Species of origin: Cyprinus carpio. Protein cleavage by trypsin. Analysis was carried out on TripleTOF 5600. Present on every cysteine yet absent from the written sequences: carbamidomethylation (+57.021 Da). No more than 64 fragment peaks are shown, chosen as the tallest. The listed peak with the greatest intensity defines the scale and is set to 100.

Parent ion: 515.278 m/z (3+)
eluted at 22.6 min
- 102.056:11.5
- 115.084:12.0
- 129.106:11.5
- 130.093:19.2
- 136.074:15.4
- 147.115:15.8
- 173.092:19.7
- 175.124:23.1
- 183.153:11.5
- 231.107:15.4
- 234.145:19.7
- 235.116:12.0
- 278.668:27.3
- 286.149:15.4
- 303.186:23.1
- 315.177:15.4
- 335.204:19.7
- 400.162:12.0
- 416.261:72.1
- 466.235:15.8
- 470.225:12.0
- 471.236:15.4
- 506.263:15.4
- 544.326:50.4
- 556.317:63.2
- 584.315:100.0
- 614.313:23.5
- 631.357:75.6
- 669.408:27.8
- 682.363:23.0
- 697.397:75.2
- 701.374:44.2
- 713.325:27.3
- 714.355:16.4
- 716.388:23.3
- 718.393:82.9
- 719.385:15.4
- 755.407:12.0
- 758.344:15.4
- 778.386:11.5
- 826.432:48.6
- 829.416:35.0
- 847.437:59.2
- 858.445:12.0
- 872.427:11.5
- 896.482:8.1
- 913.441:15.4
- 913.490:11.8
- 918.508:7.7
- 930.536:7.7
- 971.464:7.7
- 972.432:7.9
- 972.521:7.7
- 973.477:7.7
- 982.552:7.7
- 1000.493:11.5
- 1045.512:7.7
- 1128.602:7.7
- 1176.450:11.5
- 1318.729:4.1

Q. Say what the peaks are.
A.
- y3 +LQR, 416.261
- y4 +Q, 544.326
- y5 +S, 631.357
- y6 +S, 718.393
- y7 +E, 847.437
- y12^2, 701.374
- b5, 471.236
- b6 +L, 584.315
- b7 +I, 697.397
- b8 +E, 826.432
- b9 +S, 913.490
- b10 +S, 1000.493
- y2-17, 286.149
- y7-18, 829.416
- a7, 669.408
- a10, 972.521
- imm(E), 102.056

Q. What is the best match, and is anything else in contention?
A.
1. AADRGLIESSQLQR, 99%

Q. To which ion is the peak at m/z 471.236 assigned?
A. m/z 471.236 = b5; the first 5 residues (AADRG), charge 1+.

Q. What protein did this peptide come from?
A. Envoplakin a (A0A8C1P213), residues 1835 to 1848; it is shared, with other genes numbering 4.